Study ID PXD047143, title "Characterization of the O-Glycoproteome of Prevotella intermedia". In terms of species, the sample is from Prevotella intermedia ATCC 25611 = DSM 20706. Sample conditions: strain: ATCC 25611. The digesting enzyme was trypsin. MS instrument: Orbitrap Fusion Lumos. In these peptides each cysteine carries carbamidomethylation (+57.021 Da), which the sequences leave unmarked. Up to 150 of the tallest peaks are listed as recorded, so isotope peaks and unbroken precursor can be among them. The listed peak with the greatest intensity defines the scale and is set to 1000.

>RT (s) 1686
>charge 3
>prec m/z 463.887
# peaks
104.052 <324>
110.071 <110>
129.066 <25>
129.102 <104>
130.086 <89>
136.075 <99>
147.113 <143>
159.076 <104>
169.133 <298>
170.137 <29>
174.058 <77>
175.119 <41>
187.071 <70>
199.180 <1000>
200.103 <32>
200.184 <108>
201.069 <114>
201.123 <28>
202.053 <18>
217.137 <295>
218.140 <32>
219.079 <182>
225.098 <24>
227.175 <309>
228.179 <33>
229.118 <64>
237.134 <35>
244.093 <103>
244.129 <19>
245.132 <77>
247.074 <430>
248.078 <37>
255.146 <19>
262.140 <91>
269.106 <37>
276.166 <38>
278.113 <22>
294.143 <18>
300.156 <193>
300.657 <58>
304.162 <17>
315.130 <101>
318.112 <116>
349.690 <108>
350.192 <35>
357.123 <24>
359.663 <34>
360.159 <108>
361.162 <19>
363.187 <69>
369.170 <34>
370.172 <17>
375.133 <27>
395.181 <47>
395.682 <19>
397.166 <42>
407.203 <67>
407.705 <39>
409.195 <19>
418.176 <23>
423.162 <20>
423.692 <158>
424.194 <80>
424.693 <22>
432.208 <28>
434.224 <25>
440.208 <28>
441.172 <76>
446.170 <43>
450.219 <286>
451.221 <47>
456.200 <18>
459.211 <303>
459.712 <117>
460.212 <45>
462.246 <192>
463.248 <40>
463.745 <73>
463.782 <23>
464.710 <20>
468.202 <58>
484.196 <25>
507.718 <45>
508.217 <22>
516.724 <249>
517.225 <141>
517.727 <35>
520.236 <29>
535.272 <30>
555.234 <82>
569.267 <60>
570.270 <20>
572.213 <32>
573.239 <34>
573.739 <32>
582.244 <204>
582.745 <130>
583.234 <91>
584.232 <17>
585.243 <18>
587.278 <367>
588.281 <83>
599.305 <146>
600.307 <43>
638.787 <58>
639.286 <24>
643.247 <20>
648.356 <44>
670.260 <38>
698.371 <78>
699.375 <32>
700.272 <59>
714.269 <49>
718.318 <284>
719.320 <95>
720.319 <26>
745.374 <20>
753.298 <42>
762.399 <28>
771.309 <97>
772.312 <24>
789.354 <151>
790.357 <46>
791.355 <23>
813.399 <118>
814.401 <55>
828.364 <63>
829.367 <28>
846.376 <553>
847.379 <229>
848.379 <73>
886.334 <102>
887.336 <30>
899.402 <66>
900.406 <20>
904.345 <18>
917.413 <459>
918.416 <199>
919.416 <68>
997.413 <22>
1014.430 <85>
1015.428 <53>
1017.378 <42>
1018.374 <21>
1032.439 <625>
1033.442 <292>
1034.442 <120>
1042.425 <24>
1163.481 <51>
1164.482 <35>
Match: ILMDAGAMHSTDK (very high)
Calculated mass: 1388.6428 Da | Bonds covered: 12 of 12 | Observed mass: 1388.639 Da | Residues the ladder does not order: none
Ions assigned: 104.052 = Imm-M | 110.071 = Imm-H | 129.066 = internal AG | 129.102 = y1-H2O | 130.086 = y1-NH3 | 147.113 = y1 | 159.076 = internal DA-CO | 187.071 = internal DA | 199.180 = a2 | 200.103 = internal AGA | 200.184 = a2 isotope | 217.137 = internal LM-CO | 218.140 = internal LM-CO isotope | 219.079 = internal MD-CO | 225.098 = internal HS | 227.175 = b2 | 228.179 = b2 isotope | 244.093 = internal DAG | 244.129 = y2-H2O | 245.132 = internal LM | 247.074 = internal MD | 248.078 = internal MD isotope | 262.140 = y2 | 269.106 = internal MH | 294.143 = y5 2+ | 315.130 = internal DAGA | 318.112 = internal MDA | 359.663 = y6 2+ | 360.159 = internal LMD | 361.162 = internal LMD isotope | 363.187 = y3 | 375.133 = internal MDAG | 395.181 = y7 2+ | 395.682 = y7 2+ isotope | 397.166 = internal GAMH | 423.692 = y8 2+ | 424.194 = y8 2+ isotope | 424.693 = y8 2+ 2nd isotope | 432.208 = y4-H2O | 441.172 = internal HSTD | 450.219 = y4 | 451.221 = y4 isotope | 459.211 = y9 2+ | 459.712 = y9 2+ isotope | 460.212 = y9 2+ 2nd isotope | 507.718 = y10-H2O 2+ | 508.217 = y10-H2O 2+ isotope | 516.724 = y10 2+ | 517.225 = y10 2+ isotope | 517.727 = y10 2+ 2nd isotope | 569.267 = y5-H2O | 570.270 = y5-H2O isotope | 573.239 = y11-H2O 2+ | 573.739 = y11-H2O 2+ isotope | 582.244 = y11 2+ | 582.745 = y11 2+ isotope | 587.278 = y5 | 588.281 = y5 isotope | 638.787 = y12 2+ | 639.286 = y12 2+ isotope | 718.318 = y6 | 719.320 = y6 isotope | 720.319 = y6 2nd isotope | 789.354 = y7 | 790.357 = y7 isotope | 791.355 = y7 2nd isotope | 828.364 = y8-H2O | 829.367 = y8-H2O isotope | 846.376 = y8 | 847.379 = y8 isotope | 848.379 = y8 2nd isotope | 899.402 = y9-H2O | 900.406 = y9-H2O isotope | 917.413 = y9 | 918.416 = y9 isotope | 919.416 = y9 2nd isotope | 1014.430 = y10-H2O | 1015.428 = y10-H2O isotope | 1032.439 = y10 | 1033.442 = y10 isotope | 1034.442 = y10 2nd isotope | 1163.481 = y11 | 1164.482 = y11 isotope